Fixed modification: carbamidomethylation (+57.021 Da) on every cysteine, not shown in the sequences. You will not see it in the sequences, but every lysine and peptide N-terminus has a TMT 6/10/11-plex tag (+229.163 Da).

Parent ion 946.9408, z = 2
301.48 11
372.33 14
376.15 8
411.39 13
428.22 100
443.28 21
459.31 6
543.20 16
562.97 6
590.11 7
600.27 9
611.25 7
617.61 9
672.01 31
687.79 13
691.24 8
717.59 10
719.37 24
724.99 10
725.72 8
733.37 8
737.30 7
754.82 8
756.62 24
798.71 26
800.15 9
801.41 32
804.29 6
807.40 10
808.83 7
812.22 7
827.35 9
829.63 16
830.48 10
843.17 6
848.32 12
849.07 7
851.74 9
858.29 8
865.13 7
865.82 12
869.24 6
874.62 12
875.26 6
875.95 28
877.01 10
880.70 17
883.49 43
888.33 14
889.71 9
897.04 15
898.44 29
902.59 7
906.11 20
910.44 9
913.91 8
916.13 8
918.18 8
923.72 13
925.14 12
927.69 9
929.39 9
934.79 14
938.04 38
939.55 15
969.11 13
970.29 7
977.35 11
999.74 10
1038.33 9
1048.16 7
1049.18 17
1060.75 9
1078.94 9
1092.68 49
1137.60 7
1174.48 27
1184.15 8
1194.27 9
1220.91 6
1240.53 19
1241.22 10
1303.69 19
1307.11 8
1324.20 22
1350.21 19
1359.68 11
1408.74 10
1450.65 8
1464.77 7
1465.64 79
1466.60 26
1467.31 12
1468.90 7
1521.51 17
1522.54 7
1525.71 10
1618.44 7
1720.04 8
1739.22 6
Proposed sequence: AAAFEEEDEEDGPVR
Conf.: 99%
Chemical formula: C77[13C]4H122N19[15N]O32
Precursor mass error: +1.7 ppm
Matched intensity: 40%
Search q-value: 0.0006
Protein's organism: Paratrimastix pyriformis
Labelled peaks:
- y4, 428.22
- y5, 543.20
- y6, 672.01
- y7, 801.41
- y10, 1174.48
- y11, 1303.69
- y12, 1450.65
- y12++, 725.72
- y13, 1521.51
- b2, 372.33
- b3, 443.28
- b5, 719.37
- b6, 848.32
- b7, 977.35
- b8, 1092.68
- b11, 1465.64
- y8-H2O, 898.44
- a5, 691.24
- p-H2O++, 938.04
- b11 isotope, 1466.60

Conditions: Source organism: Paratrimastix pyriformis. Sample details: material: cells; tmt channels: differential centrifugation subcellular fractions (LOPIT). Digestion: trypsin. MS2 spectra: CID, acquired on Orbitrap Fusion. Fragment tolerance: 0.5 m/z.